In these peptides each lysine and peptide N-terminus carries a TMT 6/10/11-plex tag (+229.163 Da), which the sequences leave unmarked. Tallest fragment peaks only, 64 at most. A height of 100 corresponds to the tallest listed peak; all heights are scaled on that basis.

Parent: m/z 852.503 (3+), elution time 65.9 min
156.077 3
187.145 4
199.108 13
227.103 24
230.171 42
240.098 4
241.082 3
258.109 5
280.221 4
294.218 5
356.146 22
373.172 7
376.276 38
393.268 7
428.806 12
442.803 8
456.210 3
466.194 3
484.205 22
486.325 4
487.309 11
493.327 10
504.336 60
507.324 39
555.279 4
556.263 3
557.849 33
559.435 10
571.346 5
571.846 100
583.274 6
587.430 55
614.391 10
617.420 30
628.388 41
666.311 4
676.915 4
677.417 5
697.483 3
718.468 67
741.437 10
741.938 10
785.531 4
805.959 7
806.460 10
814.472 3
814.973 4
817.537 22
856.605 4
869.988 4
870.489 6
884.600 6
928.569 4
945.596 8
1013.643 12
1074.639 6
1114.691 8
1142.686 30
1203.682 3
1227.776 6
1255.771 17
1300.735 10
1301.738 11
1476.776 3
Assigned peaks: 376.28 is y1 | 504.34 is y2 | 617.42 is y3 | 718.47 is y4 | 817.54 is y5 | 945.60 is y6 | 1074.64 is y7 | 1203.68 is y8 | 1300.74 is y9 | 587.43 is b1 | 294.22 is b1^2 | 785.53 is b3 | 393.27 is b3^2 | 884.60 is b4 | 442.80 is b4^2 | 1013.64 is b5 | 507.32 is b5^2 | 1142.69 is b6 | 571.85 is b6^2 | 1255.77 is b7 | 628.39 is b7^2 | 676.92 is b8^2 | 741.44 is b9^2 | 805.96 is b10^2 | 869.99 is b11^2 | 486.33 is y2-18 | 487.31 is y2-17 | 928.57 is y6-17 | 559.44 is a1 | 856.61 is a4 | 1114.69 is a6 | 1227.78 is a7 | 199.11 is int. PT | 227.10 is int. PE | 240.10 is int. EQ-18 | 258.11 is int. EQ | 356.15 is int. PEE | 484.21 is int. PEEQ | 556.26 is int. PTVEE | 583.27 is int. PEEQV | 230.17 is intact tag | 677.42 is b8^2 13C | 741.94 is b9^2 13C | 806.46 is b10^2 13C | 870.49 is b11^2 13C | 1301.74 is y9 13C
Rank 1: KPTVEELPEEQVTIQK (firm, 99%)
Modified residues: only the fixed ones
Chemical formula: C106[13C]12H198N23[15N]3O35
Theoretical neutral mass: 2554.4827 Da
Backbone bonds with an ion: 14 of 15
Protein match: Titin (sls, Q9I7U4)
Measured neutral mass: 2554.487 Da
Stretches of unproven order: P2-T3

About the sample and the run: Species sampled: Drosophila melanogaster. The protease used was trypsin. Data were collected with HCD fragmentation on Orbitrap Fusion.